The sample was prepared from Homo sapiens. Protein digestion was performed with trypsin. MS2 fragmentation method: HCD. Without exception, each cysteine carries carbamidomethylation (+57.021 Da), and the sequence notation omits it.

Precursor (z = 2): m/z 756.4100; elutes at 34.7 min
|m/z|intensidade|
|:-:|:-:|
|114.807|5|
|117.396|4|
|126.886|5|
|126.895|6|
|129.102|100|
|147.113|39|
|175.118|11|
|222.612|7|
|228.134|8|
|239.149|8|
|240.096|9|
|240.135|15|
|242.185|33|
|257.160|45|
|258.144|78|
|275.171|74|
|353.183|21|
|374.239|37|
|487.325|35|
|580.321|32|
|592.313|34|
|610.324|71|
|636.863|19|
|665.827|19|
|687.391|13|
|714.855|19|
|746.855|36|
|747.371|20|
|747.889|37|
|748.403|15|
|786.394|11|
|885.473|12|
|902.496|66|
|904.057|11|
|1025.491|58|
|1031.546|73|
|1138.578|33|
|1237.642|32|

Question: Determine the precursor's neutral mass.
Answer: Computed: 1510.805 Da. Method: (m/z − 1.00728) × 2.

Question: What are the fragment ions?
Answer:
147.11 y1 +K
275.17 y2 +Q
374.24 y3 +V
487.33 y4 +L
902.50 y8
1031.55 y9 +E
580.32 y10++ +K
636.86 y11++ +L
240.10 b2 +(pyro)-QQ
353.18 b3 +L
610.32 b5 +KE
1025.49 b9
1138.58 b10 +L
1237.64 b11 +V
129.10 y1-H2O
257.16 y2-H2O
258.14 y2-NH3
885.47 y8-NH3
592.31 b5-H2O
747.89 precursor-NH3++
228.13 internal VQ
242.19 internal LK

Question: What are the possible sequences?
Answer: (pyro)-QQLKESQAELVQK [very high]